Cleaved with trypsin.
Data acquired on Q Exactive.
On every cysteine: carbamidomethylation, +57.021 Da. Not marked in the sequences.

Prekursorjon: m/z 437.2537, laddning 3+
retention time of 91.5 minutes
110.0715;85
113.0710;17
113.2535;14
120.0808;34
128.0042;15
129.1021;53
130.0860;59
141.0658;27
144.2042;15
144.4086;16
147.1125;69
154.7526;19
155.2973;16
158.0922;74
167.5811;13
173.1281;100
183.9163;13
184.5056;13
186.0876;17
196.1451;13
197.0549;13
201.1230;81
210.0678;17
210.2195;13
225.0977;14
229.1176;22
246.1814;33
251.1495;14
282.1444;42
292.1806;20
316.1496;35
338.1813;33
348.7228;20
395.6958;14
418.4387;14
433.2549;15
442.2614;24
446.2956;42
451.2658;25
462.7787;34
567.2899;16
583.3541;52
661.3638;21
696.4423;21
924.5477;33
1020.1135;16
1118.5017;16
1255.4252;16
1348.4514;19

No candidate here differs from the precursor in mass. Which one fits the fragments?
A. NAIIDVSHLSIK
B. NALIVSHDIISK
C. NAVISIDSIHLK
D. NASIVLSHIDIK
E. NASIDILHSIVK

The answer is E. b and y ions matched to peaks: 2 for A, 2 for B, 2 for C, 4 for D and 10 for E.

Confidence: confident
Ions assigned: 147.1125 is y1, 246.1814 is y2, 446.2956 is y4, 583.3541 is y5, 292.1806 is y5++, 696.4423 is y6, 348.7228 is y6++, 924.5477 is y8, 462.7787 is y8++, 186.0876 is b2, 129.1021 is y1-H2O, 130.0860 is y1-NH3, 158.0922 is a2, 316.1496 is int. SID, 338.1813 is int. LHS, 451.2658 is int. ILHS, 110.0715 is immonium H